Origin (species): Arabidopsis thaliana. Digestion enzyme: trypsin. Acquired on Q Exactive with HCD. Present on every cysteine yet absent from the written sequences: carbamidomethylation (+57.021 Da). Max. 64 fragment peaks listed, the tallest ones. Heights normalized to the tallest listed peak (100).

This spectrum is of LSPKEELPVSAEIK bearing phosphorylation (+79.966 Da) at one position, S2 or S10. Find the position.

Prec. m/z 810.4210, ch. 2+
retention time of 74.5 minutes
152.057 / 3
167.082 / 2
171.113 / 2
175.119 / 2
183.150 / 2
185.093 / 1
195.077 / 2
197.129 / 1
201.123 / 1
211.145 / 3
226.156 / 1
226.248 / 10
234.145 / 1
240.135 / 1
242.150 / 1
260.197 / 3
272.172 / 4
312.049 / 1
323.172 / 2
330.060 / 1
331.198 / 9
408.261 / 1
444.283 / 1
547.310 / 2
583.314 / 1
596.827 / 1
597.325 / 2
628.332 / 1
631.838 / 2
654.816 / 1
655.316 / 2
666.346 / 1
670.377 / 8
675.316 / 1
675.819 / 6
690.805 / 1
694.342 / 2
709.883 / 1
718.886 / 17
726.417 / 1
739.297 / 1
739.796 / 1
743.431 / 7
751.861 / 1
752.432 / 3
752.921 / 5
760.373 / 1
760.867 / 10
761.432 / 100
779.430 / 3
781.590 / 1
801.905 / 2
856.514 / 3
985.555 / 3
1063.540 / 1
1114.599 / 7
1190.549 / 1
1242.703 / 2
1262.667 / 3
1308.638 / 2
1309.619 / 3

What is seen for y12^2 at 670.377, y7 at 743.431 and y10 at 1114.599 fits S2 and does not fit S10. The location is S2: LS[+79.9663]PKEELPVSAEIK.

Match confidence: 99%
Fragment annotation: precursor-H3PO4^2 at 761.432; y12^2 at 670.377; y7 at 743.431; y10 at 1114.599; y2 at 260.197; int LP at 211.145; y9 at 985.555; b7-H3PO4 at 779.430; y8 at 856.514; b12-H3PO4 at 1262.667; int LP-CO at 183.150; int PKEEL at 597.325; precursor-NH3^2 at 801.905; y11 at 1242.703; b12-H3PO4^2 at 631.838; y5 at 547.310; b4-H3PO4 at 408.261; int PK at 226.156; b6-H3PO4 at 666.346; int PV at 197.129